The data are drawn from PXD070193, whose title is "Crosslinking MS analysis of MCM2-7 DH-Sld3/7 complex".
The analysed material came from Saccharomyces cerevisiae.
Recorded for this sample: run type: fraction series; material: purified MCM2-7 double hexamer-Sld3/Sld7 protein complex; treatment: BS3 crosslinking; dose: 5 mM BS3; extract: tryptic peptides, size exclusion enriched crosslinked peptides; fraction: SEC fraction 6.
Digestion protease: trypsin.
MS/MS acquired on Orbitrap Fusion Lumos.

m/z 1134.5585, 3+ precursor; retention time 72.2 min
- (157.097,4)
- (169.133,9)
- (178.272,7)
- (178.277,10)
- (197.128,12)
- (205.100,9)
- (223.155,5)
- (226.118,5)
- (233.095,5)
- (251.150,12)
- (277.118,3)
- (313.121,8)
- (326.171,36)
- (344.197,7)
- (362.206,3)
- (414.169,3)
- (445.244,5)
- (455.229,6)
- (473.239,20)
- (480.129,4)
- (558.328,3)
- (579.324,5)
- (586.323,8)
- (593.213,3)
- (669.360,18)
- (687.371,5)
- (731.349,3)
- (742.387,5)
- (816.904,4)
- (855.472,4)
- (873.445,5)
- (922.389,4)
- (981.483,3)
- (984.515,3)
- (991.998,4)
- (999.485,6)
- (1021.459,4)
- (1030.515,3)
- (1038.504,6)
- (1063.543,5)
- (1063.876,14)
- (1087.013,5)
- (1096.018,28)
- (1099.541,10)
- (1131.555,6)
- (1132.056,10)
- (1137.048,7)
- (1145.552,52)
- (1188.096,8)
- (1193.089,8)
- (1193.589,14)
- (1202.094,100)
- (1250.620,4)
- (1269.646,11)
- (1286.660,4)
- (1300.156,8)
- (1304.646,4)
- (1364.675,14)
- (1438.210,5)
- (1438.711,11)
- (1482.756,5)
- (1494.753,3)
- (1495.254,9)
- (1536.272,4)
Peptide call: HLTNLYLEDK(+42.01)PEHISQDDVLPVEFLTMY
Chance of being right: 0.99
Other contenders: n/a
Modified residues: acetylation on K10
Chemical formula: C155H233N35O49S
Calculated mass: 3400.6537 Da
Precursor mass error: -0.0 ppm
Backbone bonds with an ion: 19 of 27
Source protein: DNA replication licensing factor MCM4 (MCM4, P30665)
Precursor neutral mass: 3400.654 Da
Residues whose order the peaks leave open: H1-L2, T3-L5, P11-H13, S15-D17, M27-Y28
Matched peaks:
1202.094  b20++
1145.552  b19++
326.171  int(PVE)
1096.018  b18++
473.239  int(PVEF)
1364.675  b23++
1193.589  b20-NH3++
197.128  int(PV)
251.150  b2
1438.711  b24++ 13C
1269.646  b10
1099.541  b9
205.100  int(TM-CO)
169.133  int(PV-CO)
1495.254  b25++ 13C
313.121  y2
1193.089  b20-H2O++
1300.156  b22++
586.323  int(PVEFL)
1137.048  b19-NH3++
344.197  int(FLT-H2O)
999.485  y8
1038.504  b17++
223.155  a2
687.371  int(PVEFLT)
742.387  b6
873.445  b14++
233.095  int(TM)
579.324  b5
1087.013  b18-H2O++
1438.210  b24++
855.472  b7
816.904  b13++
1250.620  b21++
1536.272  b26-H2O++
362.206  int(FLT)
414.169  y3
984.515  b8
981.483  y8-H2O
277.118  int(EF)
1494.753  b25++